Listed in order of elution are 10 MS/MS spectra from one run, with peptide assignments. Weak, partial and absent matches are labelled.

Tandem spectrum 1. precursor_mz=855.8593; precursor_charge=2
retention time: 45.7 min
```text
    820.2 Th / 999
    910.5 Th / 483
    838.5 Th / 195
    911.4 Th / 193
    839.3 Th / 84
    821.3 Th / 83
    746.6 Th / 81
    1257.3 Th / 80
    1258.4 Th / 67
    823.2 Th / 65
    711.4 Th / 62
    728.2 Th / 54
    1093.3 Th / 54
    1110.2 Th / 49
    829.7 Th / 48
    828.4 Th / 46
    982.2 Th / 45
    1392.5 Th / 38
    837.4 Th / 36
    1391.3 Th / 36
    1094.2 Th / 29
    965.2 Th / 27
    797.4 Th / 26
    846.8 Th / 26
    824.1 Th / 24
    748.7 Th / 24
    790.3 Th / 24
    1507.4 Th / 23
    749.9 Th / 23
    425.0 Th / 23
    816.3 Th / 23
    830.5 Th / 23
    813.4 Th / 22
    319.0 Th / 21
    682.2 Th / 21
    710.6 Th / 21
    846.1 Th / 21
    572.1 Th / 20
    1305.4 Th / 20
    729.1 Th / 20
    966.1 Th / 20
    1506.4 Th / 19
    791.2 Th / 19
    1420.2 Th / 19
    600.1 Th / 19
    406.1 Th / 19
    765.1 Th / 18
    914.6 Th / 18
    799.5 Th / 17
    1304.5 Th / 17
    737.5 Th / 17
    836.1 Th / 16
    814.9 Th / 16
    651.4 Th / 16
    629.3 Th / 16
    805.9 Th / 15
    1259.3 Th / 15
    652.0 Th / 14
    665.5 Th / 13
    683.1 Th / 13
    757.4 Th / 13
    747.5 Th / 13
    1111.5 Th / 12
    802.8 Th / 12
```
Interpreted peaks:
319.0: y3
406.1: y4
682.2: y6
982.2: y9
1110.2: y10
1257.3: y11
710.6: y12++
746.6: y13++
728.2: b6
1391.3: b12
965.2: y9-NH3
1093.3: y10-NH3
838.5: b7-H2O
839.3: b7-NH3
425.0: a4
572.1: a5
729.1: b6 13C
966.1: y9-NH3 13C
1094.2: y10-NH3 13C
1258.4: y11 13C
1392.5: b12 13C
Hits:
1. FAAYFQQGDM[+15.9949]ESN[+0.9840]GK isolated at M+1: strong, 90%

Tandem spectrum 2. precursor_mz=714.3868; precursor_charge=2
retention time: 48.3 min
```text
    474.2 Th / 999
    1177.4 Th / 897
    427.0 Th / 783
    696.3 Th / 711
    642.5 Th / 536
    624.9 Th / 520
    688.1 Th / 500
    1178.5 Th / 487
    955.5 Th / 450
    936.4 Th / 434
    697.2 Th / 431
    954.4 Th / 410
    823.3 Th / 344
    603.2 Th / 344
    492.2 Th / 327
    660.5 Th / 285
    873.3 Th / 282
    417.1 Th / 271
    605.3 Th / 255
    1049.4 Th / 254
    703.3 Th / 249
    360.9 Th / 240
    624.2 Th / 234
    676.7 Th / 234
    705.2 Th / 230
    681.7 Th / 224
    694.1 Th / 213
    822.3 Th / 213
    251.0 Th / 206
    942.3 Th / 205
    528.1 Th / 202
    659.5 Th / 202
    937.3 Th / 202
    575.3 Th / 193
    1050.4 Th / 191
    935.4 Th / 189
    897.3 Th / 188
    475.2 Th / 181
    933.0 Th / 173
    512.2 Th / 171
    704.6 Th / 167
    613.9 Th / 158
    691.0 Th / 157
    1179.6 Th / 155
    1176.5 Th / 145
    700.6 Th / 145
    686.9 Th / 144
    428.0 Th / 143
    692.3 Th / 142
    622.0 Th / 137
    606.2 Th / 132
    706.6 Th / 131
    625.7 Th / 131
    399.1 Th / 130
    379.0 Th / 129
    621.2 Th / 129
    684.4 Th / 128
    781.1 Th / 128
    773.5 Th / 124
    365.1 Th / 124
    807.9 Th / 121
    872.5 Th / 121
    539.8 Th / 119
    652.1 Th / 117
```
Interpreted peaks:
823.3: y6
936.4: y7
1049.4: y8
1177.4: y9
251.0: b2
379.0: b3
492.2: b4
605.3: b5
897.3: b7
474.2: b4-H2O
705.2: p-H2O++
606.2: b5 13C
937.3: y7 13C
1050.4: y8 13C
1178.5: y9 13C
Hits:
1. HLQIIYEINQ[+0.9840]R: moderate, 80%
2. HLQIIYEIN[+0.9840]QR: very weak, 5%

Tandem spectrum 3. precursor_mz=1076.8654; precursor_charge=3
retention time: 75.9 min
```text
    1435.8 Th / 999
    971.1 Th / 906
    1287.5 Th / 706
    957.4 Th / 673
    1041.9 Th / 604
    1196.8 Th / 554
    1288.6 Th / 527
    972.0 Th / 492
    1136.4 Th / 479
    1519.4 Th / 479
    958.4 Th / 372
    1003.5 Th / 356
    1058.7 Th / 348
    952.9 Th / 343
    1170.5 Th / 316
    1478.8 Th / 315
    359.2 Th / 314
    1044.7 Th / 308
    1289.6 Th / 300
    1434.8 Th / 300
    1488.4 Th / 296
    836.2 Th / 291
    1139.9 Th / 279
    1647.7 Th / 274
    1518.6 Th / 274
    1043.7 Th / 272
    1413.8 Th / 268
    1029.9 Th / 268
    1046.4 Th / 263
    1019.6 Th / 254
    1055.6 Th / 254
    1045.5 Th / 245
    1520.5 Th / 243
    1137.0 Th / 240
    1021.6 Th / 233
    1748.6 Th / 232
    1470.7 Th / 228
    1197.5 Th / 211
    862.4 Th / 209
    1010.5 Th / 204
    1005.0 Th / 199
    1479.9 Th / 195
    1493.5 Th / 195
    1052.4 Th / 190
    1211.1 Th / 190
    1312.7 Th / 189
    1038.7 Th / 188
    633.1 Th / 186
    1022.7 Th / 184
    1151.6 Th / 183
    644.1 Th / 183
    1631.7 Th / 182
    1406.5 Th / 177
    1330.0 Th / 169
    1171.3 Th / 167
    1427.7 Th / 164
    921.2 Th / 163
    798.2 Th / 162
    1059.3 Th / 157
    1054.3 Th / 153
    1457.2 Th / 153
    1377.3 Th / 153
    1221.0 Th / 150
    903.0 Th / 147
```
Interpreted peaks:
359.2: y3
957.4: y8
1170.5: y10
971.1: y17++
1196.8: y21++
836.2: b7
1287.5: b11
644.1: b11++
921.2: b16++
1029.9: b18++
1136.4: b20++
1434.8: b25++
1478.8: b26++
1470.7: y13-NH3
862.4: b15-NH3++ or b15-H2O++
958.4: y8 13C
1288.6: b11 13C
Hits:
1. MQHLNPDPQLIPDQITTDVNPEC[+57.0215]LVSPR isolated at M+1: moderate, 75%
2. MQHLNPDPQLIPDQITTDVN[+0.9840]PEC[+57.0215]LVSPR: very weak, 5%

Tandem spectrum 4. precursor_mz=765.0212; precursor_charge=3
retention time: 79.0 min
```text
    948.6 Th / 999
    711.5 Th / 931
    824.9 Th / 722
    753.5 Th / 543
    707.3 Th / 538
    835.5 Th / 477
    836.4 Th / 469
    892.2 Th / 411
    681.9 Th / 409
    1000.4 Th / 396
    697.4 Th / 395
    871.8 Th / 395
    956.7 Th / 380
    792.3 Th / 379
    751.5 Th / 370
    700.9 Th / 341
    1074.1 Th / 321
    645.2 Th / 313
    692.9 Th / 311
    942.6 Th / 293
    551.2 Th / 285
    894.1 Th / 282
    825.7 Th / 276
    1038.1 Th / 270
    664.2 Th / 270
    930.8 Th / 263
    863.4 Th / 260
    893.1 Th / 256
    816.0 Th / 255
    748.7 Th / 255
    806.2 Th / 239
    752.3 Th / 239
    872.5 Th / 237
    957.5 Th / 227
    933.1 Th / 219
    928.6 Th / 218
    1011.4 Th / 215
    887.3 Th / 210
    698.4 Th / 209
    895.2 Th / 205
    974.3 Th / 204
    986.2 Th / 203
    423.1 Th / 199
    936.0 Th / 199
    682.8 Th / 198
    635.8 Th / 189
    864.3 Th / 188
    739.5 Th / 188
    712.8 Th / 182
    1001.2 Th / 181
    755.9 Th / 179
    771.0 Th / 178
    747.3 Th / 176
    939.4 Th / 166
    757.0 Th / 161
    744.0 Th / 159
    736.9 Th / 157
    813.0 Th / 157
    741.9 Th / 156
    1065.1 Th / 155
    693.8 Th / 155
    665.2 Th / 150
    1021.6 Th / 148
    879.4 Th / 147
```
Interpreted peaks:
423.1: y3
551.2: y4
664.2: y5
824.9: y13++
645.2: b7
700.9: b13++
871.8: b16++
936.0: b17++
1000.4: b18++
1074.1: b19++
1065.1: b19-H2O++
751.5: y12++ or b14++
792.3: b8 or y6
665.2: y5 13C
Hits:
1. AEGSSNVFSMFDQTQIQEFK: strong, 90%

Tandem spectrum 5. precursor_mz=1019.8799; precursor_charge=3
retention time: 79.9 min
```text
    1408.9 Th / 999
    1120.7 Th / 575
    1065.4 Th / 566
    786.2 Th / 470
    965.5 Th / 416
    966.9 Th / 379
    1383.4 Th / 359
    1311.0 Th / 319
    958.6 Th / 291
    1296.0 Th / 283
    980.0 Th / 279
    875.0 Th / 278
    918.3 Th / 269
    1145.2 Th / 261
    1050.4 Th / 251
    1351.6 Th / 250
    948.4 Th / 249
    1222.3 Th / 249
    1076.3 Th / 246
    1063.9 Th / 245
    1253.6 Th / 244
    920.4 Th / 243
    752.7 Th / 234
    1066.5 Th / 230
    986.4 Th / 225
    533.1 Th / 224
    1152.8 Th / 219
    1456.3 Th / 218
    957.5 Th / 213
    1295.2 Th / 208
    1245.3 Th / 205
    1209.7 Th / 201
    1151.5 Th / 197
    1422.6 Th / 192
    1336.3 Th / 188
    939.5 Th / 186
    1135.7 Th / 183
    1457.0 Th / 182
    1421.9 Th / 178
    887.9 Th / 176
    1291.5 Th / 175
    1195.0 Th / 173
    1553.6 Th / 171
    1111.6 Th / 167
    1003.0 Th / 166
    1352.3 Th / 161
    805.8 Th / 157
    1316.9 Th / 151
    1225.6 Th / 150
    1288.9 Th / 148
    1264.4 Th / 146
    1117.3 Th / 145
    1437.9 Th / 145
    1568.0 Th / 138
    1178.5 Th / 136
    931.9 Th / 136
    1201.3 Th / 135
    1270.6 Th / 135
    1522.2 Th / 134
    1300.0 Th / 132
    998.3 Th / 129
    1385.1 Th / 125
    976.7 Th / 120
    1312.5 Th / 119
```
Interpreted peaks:
966.9: y17++
1209.7: y21++
1296.0: y23++
1352.3: y24++
1408.9: y25++
805.8: b15++
1253.6: b23++
1456.3: b26++ or y26-H2O++
Hits:
1. QLLLTADDRVNPCIGGVILFHETLYEK: moderate, 65%

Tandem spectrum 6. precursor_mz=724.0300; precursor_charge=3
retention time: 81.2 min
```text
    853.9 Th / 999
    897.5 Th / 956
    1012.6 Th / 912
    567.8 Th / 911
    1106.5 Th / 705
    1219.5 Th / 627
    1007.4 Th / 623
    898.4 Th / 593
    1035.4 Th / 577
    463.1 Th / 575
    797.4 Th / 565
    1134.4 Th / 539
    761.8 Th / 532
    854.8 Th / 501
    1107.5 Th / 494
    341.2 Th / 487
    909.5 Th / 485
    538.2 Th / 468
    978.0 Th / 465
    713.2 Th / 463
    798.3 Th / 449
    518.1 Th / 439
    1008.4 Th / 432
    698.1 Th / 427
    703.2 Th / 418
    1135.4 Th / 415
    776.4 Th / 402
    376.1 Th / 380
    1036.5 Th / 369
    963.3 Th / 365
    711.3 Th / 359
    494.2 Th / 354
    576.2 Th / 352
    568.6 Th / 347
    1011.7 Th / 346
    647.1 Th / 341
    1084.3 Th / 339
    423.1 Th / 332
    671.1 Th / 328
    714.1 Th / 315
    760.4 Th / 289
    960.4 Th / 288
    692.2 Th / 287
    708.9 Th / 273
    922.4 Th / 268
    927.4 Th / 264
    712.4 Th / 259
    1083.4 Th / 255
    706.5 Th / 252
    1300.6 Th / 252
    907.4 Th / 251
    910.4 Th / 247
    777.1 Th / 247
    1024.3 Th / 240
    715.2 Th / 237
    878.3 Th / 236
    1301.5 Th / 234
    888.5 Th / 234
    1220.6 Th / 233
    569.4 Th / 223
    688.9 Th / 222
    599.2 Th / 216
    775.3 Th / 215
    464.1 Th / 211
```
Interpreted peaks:
376.1: y3
463.1: y4
576.2: y5
1134.4: y10
567.8: y10++
518.1: b4
922.4: b7
1035.4: b8
797.4: b13++
853.9: b14++
897.5: b15++
1011.7: b17++
647.1: y6 or b5
688.9: b11-H2O++ or y12-H2O++
698.1: y12++ or b11++
761.8: y13++ or b12++
775.3: y7 or b6
888.5: b15-H2O++ or y8-H2O
464.1: y4 13C
1036.5: b8 13C
1135.4: y10 13C
Hits:
1. KIEFEQFLPMMQAISN[+0.9840]NK isolated at M+1: strong, 90%

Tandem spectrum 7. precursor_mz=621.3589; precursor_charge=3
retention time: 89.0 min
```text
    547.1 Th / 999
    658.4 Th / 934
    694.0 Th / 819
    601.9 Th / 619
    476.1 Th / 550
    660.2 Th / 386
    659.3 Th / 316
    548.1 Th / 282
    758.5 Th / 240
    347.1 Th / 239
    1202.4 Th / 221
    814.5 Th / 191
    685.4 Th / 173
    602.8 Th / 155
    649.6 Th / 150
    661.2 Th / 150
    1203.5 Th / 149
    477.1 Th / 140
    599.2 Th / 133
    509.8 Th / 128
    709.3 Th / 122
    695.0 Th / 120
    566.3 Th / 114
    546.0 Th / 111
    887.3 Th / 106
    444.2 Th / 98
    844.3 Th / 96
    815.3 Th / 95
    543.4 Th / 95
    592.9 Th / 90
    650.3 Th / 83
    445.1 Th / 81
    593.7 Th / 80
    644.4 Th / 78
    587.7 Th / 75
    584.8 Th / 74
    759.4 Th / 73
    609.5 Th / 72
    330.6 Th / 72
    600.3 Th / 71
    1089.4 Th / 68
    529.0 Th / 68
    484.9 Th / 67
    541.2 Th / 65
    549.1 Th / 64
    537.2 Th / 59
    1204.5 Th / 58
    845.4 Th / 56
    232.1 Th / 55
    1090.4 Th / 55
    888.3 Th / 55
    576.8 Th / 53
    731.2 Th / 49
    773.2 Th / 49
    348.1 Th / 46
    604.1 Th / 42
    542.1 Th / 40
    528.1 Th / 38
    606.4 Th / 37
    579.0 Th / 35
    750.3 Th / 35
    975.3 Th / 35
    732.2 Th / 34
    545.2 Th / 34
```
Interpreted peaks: nothing assigned
Hits: unidentified

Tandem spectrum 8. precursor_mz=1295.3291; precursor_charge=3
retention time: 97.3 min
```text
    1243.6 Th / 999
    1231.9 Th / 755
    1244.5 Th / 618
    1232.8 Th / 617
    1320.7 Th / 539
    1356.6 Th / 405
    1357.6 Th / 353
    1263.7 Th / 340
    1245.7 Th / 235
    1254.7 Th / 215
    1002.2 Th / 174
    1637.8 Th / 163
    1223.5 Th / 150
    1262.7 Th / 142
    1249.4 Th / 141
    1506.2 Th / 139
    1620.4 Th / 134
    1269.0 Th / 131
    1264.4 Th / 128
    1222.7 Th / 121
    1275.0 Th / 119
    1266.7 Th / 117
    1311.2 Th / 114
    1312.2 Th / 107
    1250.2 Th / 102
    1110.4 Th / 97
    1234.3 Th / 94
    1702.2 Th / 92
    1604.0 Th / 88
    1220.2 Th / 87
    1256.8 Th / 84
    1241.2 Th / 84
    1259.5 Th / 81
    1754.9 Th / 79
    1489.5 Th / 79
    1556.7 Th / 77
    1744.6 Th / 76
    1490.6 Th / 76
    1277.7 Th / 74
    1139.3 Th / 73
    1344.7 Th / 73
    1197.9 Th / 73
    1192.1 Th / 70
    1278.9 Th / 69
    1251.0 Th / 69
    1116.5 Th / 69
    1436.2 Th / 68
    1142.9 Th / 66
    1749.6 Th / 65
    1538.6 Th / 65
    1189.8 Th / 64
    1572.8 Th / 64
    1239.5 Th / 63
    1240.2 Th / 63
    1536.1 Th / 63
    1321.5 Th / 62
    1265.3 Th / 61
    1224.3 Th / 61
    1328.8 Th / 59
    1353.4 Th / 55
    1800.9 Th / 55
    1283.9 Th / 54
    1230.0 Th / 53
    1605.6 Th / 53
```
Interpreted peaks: nothing assigned
Hits: none found

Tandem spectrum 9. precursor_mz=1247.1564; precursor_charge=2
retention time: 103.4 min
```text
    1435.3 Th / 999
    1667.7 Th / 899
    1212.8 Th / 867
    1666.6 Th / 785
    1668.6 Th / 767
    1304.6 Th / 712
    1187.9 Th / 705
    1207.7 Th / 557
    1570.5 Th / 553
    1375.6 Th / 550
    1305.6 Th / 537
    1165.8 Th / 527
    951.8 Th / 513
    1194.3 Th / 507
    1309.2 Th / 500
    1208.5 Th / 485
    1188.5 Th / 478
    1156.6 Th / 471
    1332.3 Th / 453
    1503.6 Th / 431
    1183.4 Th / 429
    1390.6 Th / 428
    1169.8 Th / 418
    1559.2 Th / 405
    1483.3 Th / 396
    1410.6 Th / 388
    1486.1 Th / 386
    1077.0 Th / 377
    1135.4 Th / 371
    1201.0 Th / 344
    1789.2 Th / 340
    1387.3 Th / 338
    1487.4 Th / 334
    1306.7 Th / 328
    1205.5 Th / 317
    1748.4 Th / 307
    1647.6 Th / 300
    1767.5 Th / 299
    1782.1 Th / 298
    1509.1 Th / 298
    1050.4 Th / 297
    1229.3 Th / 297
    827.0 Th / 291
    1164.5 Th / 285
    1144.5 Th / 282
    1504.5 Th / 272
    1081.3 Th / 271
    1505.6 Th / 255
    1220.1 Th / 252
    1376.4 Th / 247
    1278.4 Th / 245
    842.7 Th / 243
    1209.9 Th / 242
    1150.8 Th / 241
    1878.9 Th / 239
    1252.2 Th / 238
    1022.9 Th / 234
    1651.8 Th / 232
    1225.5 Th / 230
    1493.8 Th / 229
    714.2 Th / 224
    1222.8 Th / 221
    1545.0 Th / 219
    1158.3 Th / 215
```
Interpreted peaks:
1144.5: y11
1304.6: y12
1375.6: y13
1503.6: y14
1666.6: y15
1878.9: y17
1188.5: b11
1305.6: y12 13C
1504.5: y14 13C
1667.7: y15 13C
Hits:
1. LDQAGEVLYQAC[+57.0215]NAITTAILTVK isolated at M+1: weak, 60%
2. LDQ[+0.9840]AGEVLYQAC[+57.0215]NAITTAILTVK: very weak, 5%

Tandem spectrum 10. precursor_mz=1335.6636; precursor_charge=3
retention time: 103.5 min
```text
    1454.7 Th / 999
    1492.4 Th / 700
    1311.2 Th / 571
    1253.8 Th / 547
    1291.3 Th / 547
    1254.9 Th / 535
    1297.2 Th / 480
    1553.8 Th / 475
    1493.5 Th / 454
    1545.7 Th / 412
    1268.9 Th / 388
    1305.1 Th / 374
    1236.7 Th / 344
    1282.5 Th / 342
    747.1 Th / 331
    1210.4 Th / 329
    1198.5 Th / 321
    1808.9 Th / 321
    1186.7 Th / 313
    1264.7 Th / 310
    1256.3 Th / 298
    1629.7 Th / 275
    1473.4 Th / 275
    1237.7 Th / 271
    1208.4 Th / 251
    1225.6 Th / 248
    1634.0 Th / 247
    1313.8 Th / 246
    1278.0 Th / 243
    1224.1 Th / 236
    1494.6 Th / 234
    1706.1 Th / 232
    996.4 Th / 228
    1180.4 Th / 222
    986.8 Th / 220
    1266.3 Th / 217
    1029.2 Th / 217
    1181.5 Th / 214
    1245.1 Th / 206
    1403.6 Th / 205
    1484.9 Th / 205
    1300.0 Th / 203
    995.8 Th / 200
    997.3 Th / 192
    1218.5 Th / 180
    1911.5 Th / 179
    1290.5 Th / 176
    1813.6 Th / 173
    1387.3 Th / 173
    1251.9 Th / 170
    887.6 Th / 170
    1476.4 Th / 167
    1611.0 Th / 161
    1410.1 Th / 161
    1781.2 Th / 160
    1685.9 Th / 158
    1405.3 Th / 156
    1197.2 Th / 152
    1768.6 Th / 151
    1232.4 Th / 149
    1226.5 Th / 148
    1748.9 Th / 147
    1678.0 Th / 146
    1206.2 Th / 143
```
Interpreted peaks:
1210.4: y10
747.1: y13++
1253.8: y21++
1305.1: b24++
1553.8: b29++
1634.0: b30++
1781.2: b32++ or y32++
Hits:
1. LESLTDASSPVSVLVWTTQPWTIPANQAIC[+57.0215]YMPEAK isolated at M+1: very weak, 20%
2. LESLTDASSPVSVLVWTTQPWTIPAN[+0.9840]QAIC[+57.0215]YMPEAK: very weak, 10%

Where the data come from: The sample was digested using trypsin. Acquired with CID fragmentation. Low-resolution MS/MS; allow 0.5 m/z on fragment masses.